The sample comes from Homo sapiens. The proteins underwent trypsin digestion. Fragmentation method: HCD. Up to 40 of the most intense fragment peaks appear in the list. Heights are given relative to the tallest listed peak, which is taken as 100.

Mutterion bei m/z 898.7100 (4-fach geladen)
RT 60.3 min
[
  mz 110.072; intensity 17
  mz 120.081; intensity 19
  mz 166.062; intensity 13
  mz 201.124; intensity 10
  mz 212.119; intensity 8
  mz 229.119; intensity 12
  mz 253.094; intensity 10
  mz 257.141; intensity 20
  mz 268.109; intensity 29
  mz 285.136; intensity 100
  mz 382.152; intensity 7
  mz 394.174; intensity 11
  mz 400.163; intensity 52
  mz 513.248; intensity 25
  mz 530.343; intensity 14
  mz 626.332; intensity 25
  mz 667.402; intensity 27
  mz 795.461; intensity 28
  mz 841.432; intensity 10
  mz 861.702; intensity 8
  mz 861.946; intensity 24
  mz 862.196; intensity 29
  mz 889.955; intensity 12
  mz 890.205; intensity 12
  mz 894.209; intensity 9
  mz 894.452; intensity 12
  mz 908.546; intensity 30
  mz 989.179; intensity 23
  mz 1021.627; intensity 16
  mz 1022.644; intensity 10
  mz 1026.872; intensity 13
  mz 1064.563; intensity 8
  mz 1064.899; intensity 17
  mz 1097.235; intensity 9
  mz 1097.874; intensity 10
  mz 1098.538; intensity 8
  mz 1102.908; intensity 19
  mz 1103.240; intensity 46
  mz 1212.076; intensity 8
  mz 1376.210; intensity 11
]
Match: FHDLLSQLDDQ(+0.98)YSRFSLENNFLLQHNIRK, 30%; alternatively FHDLLSQLDDQYSRFSLEN(+0.98)NFLLQHNIRK, 25%; alternatively FHDLLSQLDDQYSRFSLENN(+0.98)FLLQHNIRK, 20%; alternatively FHDLLSQLDDQYSRFSLENNFLLQHNIRK picked at isotope +1, 10%
Source protein: Signal transducer and activator of transcription 1-alpha/beta (STAT1, P42224)
Residues: 57-85
Organism: Homo sapiens
Observed mass: 3590.811 Da
Matched peaks, taking the likeliest candidate: 285.136 = b2; 400.163 = b3; 1103.240 = y27^3; 908.546 = y7; 862.196 = y28^4 13C; 795.461 = y6; 667.402 = y5; 626.332 = b5; 513.248 = b4; 861.946 = y28^4; 257.141 = a2; 120.081 = Imm-F; 1064.899 = y26^3; 110.072 = Imm-H; 1021.627 = y8; 530.343 = y4; 229.119 = int(DL); 894.452 = precursor-NH3^4; 1376.210 = y22^2; 253.094 = int(HD); 201.124 = int(LS); 894.209 = precursor-H2O^4; 382.152 = b3-H2O